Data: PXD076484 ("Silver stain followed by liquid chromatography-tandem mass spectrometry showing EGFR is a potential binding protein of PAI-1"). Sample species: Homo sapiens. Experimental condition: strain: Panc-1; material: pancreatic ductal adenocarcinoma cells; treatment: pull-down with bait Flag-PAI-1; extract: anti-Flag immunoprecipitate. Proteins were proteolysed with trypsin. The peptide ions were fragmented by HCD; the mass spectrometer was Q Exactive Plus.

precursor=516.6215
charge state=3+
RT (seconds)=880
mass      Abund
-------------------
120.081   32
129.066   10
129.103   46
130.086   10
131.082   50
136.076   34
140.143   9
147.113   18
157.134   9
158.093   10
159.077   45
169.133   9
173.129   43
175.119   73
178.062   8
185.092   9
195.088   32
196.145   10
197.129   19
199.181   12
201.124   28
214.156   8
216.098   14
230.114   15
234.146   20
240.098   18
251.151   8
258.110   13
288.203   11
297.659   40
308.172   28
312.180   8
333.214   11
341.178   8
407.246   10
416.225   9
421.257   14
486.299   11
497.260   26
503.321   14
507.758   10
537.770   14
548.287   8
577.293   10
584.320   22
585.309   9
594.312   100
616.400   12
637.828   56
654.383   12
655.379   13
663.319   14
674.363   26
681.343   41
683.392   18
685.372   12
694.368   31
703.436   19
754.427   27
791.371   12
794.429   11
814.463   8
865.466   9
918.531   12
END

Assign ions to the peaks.
175.119: y1+, 312.180: y2+, 497.260: y4+, 594.312: y5+, 297.659: y5++, 681.343: y6+, 341.178: y6++, 794.429: y7+, 865.466: y8+, 195.088: b2+, 308.172: b3+, 421.257: b4+, 584.320: b5+, 683.392: b6+, 754.427: b7+, 158.093: y1-NH3+, 173.129: int LS-CO, 185.092: int SP, 201.124: int LS, 251.151: int HL, 136.076: imm(Y)

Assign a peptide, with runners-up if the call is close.
GHLLYVALSPGQHR - very high